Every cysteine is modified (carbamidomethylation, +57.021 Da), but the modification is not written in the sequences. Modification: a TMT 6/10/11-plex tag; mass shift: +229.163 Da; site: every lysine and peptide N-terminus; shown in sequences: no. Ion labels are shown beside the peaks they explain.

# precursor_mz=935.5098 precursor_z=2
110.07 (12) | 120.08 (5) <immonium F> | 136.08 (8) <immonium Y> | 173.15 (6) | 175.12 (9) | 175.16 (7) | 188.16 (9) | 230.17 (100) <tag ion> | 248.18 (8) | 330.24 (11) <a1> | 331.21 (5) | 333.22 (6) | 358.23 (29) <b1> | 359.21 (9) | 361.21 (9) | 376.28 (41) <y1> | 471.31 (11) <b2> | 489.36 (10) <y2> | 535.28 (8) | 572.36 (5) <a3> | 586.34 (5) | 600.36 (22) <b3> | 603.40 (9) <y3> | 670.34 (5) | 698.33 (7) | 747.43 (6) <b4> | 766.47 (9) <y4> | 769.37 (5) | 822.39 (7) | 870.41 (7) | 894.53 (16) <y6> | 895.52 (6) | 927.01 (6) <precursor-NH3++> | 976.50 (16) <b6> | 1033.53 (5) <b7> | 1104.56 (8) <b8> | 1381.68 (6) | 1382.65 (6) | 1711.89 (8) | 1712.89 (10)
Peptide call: QLEFNDGAYNIK, probability 0.99
Mods: only the fixed ones | Molecular formula: C79[13C]8H134N18[15N]2O25 | Theoretical neutral mass: 1869.0038 Da | Explained intensity: 66% | Backbone bonds with an ion: 10 of 11 | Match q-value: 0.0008 | Species: Homo sapiens | Observed mass: 1869.005 Da | Cleavage: one end was not made by the enzyme

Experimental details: Sampled organism(s): Homo sapiens. The sample: run type: fraction series; material: synovial tissue; mixed groups: rheumatoid arthritis pools and osteoarthritis pools; extract: high pH reversed-phase peptide fraction. Peptides were produced with trypsin as the protease. The measurements used Q Exactive as the mass spectrometer and HCD for fragmentation.